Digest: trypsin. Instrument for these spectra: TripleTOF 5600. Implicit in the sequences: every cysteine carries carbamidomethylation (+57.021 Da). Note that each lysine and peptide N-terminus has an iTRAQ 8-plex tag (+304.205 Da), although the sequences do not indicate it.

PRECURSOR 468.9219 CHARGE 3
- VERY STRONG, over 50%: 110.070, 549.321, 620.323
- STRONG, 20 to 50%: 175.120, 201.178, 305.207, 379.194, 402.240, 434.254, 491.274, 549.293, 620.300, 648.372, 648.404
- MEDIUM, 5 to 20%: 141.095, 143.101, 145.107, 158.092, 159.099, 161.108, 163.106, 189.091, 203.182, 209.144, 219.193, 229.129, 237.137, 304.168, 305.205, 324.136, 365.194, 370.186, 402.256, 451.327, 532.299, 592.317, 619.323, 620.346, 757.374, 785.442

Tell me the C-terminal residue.
It is arginine (R).

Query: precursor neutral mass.
With 1.00728 as the proton mass, (m/z − 1.00728) × 3 = 1403.744 Da.

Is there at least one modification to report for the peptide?
No modification to report.

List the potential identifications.
EGEHVFGVAR (near certain, 99%)

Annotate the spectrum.
imm H = 110.070; y1-NH3 = 158.092; y1 = 175.120; y2-NH3 = 229.129; HV internal = 237.137; b4-H2O²⁺ = 370.186; b4²⁺ = 379.194; y4 = 402.240; b1 = 434.254; b2 = 491.274; y5 = 549.321; a3 = 592.317; b3 = 620.323; y6 = 648.372; b4 = 757.374; y7 = 785.442

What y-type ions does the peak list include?
y1, y4, y5, y6 and y7.

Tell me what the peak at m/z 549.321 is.
Assignment for m/z 549.321: y5, i.e. the last 5 residues (FGVAR), charge 1+.

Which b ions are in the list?
b1, b2, b3 and b4.

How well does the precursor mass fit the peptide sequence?
The expected m/z is 468.9227, making the error -1.8 ppm.